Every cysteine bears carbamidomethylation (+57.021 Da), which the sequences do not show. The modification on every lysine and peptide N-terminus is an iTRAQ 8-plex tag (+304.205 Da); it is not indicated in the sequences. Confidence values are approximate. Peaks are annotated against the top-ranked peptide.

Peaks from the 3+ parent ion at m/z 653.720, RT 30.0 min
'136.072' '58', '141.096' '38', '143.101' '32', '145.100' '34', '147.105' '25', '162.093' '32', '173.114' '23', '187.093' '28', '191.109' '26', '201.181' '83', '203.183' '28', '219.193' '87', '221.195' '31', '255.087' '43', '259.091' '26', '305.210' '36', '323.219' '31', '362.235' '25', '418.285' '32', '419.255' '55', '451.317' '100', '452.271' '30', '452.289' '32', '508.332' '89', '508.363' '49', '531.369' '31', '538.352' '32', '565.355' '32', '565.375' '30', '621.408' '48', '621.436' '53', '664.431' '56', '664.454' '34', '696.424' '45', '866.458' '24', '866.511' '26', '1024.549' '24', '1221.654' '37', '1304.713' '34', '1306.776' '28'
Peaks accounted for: y1 +K (451.317), y2 +G (508.332), y3 +I (621.436), b1 +F (452.289), b2 +L (565.375), b3 +V (664.431), b7 (1024.549), b10-18 (1221.654), cleaved tag (305.210)
Proposed peptide: FLVSN[+0.9840]SAAGSVIGK
Posterior probability: 0.90
Theoretical neutral mass: 1958.1298 Da | Explained intensity: 28% | Order not shown by the fragments: S4-A7, A8-V11

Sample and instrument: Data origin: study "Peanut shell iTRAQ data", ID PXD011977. Sampled organism(s): Arachis hypogaea. Sample conditions: run type: fraction series; material: shell; extract: high-pH reversed-phase peptide fraction; itraq channels: mixed treatment conditions. Enzymatic digestion was performed using trypsin. Run on TripleTOF 5600.